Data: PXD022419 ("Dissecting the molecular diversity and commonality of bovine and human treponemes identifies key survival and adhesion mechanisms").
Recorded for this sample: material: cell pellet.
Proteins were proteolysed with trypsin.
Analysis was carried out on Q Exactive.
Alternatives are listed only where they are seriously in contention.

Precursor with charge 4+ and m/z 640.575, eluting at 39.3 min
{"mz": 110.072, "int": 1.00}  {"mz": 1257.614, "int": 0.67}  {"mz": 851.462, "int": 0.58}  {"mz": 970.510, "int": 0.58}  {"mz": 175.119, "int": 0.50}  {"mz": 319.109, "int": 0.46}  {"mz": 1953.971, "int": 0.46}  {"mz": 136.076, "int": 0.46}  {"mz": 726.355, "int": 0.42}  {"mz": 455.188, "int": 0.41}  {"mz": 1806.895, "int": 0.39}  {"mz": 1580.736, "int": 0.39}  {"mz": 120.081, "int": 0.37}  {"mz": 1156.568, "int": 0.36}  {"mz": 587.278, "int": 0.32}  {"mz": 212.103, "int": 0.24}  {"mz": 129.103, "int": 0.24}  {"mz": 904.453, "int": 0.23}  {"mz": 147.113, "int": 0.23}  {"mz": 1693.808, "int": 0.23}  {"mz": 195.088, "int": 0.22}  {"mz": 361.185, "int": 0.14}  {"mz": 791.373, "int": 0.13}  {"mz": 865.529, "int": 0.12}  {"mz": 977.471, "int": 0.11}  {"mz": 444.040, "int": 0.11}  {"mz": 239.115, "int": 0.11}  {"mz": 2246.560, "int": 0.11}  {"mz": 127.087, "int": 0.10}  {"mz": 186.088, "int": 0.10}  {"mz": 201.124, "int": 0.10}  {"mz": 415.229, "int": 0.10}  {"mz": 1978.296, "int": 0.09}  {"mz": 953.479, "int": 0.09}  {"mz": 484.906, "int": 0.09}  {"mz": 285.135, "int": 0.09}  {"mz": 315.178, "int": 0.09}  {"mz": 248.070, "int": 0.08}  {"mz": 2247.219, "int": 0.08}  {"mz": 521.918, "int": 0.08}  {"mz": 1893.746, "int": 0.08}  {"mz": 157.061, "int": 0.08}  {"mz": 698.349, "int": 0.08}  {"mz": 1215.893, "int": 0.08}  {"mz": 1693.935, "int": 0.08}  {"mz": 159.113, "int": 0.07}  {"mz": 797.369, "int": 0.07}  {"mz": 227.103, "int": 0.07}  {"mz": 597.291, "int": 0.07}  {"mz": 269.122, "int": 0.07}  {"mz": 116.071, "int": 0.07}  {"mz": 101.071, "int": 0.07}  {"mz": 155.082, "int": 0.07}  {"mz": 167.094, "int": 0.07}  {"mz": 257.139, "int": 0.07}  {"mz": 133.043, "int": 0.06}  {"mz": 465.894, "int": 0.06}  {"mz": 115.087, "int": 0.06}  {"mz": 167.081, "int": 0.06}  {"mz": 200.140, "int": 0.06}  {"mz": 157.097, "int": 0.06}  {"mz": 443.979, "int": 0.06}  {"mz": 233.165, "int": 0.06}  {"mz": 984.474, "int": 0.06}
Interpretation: VGPNTHFLIEGHTADLNRPEGER (99%)
Mods: none
Elemental formula: C110H171N35O36
Monoisotopic mass: 2558.2626 Da
Bond coverage: 12 of 22
From protein: OmpA-like domain-containing protein (HMPREF9195_02018, A0AA87NKH6)
Neutral mass: 2558.271 Da
Fragment matches:
{"mz": 110.072, "int": 1.00} [imm. H]  {"mz": 1257.614, "int": 0.67} [y11]  {"mz": 851.462, "int": 0.58} [?]  {"mz": 970.510, "int": 0.58} [y8]  {"mz": 175.119, "int": 0.50} [y1]  {"mz": 319.109, "int": 0.46} [?]  {"mz": 1953.971, "int": 0.46} [y17]  {"mz": 136.076, "int": 0.46} [?]  {"mz": 726.355, "int": 0.42} [y13²⁺]  {"mz": 455.188, "int": 0.41} [?]  {"mz": 1806.895, "int": 0.39} [y16]  {"mz": 1580.736, "int": 0.39} [y14]  {"mz": 120.081, "int": 0.37} [imm. F]  {"mz": 1156.568, "int": 0.36} [y10]  {"mz": 587.278, "int": 0.32} [y5]  {"mz": 212.103, "int": 0.24} [int. PN]  {"mz": 129.103, "int": 0.24} [a2]  {"mz": 904.453, "int": 0.23} [?]  {"mz": 147.113, "int": 0.23} [?]  {"mz": 1693.808, "int": 0.23} [y15]  {"mz": 195.088, "int": 0.22} [int. GH]  {"mz": 361.185, "int": 0.14} [y3]  {"mz": 791.373, "int": 0.13} [?]  {"mz": 865.529, "int": 0.12} [?]  {"mz": 977.471, "int": 0.11} [?]  {"mz": 444.040, "int": 0.11} [?]  {"mz": 239.115, "int": 0.11} [int. TH]  {"mz": 2246.560, "int": 0.11} [?]  {"mz": 127.087, "int": 0.10} [int. GP-CO]  {"mz": 186.088, "int": 0.10} [?]  {"mz": 201.124, "int": 0.10} [?]  {"mz": 415.229, "int": 0.10} [?]  {"mz": 1978.296, "int": 0.09} [?]  {"mz": 953.479, "int": 0.09} [y8-NH3]  {"mz": 484.906, "int": 0.09} [?]  {"mz": 285.135, "int": 0.09} [y5-H2O²⁺]  {"mz": 315.178, "int": 0.09} [?]  {"mz": 248.070, "int": 0.08} [?]  {"mz": 2247.219, "int": 0.08} [?]  {"mz": 521.918, "int": 0.08} [?]  {"mz": 1893.746, "int": 0.08} [?]  {"mz": 157.061, "int": 0.08} [?]  {"mz": 698.349, "int": 0.08} [?]  {"mz": 1215.893, "int": 0.08} [?]  {"mz": 1693.935, "int": 0.08} [?]  {"mz": 159.113, "int": 0.07} [?]  {"mz": 797.369, "int": 0.07} [?]  {"mz": 227.103, "int": 0.07} [int. PE]  {"mz": 597.291, "int": 0.07} [?]  {"mz": 269.122, "int": 0.07} [int. GPN]  {"mz": 116.071, "int": 0.07} [?]  {"mz": 101.071, "int": 0.07} [?]  {"mz": 155.082, "int": 0.07} [int. GP]  {"mz": 167.094, "int": 0.07} [int. GH-CO]  {"mz": 257.139, "int": 0.07} [?]  {"mz": 133.043, "int": 0.06} [?]  {"mz": 465.894, "int": 0.06} [?]  {"mz": 115.087, "int": 0.06} [?]  {"mz": 167.081, "int": 0.06} [?]  {"mz": 200.140, "int": 0.06} [?]  {"mz": 157.097, "int": 0.06} [b2]  {"mz": 443.979, "int": 0.06} [?]  {"mz": 233.165, "int": 0.06} [?]  {"mz": 984.474, "int": 0.06} [?]